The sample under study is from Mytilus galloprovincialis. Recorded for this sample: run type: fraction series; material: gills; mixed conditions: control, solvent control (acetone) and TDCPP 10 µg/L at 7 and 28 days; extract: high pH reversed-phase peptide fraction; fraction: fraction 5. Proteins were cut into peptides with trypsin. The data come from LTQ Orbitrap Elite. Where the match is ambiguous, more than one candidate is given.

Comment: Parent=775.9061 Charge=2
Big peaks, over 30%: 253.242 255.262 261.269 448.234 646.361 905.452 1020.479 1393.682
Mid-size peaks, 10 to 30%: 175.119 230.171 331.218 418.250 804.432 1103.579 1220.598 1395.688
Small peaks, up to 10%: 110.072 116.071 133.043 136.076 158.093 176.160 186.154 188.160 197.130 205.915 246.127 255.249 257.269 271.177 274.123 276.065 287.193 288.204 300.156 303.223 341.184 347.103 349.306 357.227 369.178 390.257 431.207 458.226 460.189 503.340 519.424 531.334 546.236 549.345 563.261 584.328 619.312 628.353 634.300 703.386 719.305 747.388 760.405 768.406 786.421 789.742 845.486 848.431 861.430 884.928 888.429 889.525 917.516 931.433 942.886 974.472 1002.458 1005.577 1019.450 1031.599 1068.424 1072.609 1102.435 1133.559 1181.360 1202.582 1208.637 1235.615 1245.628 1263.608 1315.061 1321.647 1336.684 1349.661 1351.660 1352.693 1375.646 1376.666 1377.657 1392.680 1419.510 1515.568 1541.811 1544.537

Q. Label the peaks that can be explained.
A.
- y1, 175.12
- y2, 288.20
- y3, 448.23
- y4, 563.26
- y5, 634.30
- y6, 747.39
- y7, 848.43
- y8, 905.45
- y9, 1020.48
- y10, 1133.56
- y11, 1220.60
- b1, 331.22
- b2, 418.25
- b3, 531.33
- b4, 646.36
- b5, 703.39
- b6, 804.43
- b7, 917.52
- b9, 1103.58
- b10, 1263.61
- y1-NH3, 158.09
- y2-NH3, 271.18
- y3-NH3, 431.21
- y4-NH3, 546.24
- y8-NH3, 888.43
- y11-H2O, 1202.58
- b4-H2O, 628.35
- b6-H2O, 786.42
- a1, 303.22
- a2, 390.26
- a3, 503.34
- a7, 889.53
- a10, 1235.62
- int C[Carbamidomethyl]I-CO, 246.13
- int C[Carbamidomethyl]I, 274.12
- int DC[Carbamidomethyl], 276.07
- int LAD, 300.16
- int ADC[Carbamidomethyl], 347.10
- int LADC[Carbamidomethyl], 460.19
- Imm-C(cam), 133.04
- whole tag, 230.17

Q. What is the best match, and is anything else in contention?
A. [TMT6plex]-TSLN[Deamidated]GTLADC[Carbamidomethyl]IR, confident, 99%

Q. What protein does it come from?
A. Arginine kinase (MGAL_10B039074, A0A8B6G3L2), residues 60 to 71.